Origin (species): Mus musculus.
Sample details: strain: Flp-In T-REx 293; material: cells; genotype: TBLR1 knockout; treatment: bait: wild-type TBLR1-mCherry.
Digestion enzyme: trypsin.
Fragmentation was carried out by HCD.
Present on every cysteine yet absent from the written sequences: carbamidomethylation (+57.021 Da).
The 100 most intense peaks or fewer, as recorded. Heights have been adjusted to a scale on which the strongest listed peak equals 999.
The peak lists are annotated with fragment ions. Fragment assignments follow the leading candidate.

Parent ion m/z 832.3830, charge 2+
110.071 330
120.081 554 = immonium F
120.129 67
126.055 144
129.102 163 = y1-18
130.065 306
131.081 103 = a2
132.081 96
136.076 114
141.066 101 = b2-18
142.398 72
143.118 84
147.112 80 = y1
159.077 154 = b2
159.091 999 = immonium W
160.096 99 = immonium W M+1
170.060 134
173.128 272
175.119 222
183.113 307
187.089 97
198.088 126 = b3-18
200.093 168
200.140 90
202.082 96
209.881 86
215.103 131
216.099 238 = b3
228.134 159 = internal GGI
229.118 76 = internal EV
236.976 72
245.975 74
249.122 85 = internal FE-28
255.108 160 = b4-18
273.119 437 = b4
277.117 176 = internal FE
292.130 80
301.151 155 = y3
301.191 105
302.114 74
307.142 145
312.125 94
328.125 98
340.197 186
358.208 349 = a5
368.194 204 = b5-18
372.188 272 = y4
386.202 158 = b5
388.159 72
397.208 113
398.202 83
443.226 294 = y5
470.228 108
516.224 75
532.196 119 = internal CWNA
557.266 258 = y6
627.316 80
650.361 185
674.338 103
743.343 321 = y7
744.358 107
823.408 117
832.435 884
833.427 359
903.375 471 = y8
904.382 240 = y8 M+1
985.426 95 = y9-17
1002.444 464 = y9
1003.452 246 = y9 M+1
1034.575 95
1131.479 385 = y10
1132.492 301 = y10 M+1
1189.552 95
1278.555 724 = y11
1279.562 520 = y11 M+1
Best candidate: GTGGIFEVCWNAAGD(-h2o)K
Conf.: 90%
Share of listed intensity explained: 60%
Cleavages seen: 13 of 15
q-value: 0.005
Protein match: F-box-like/WD repeat-containing protein TBL1XR1 (Tbl1xr1, Q8BHJ5)
Location: 482-497
Precursor neutral mass: 1662.751 Da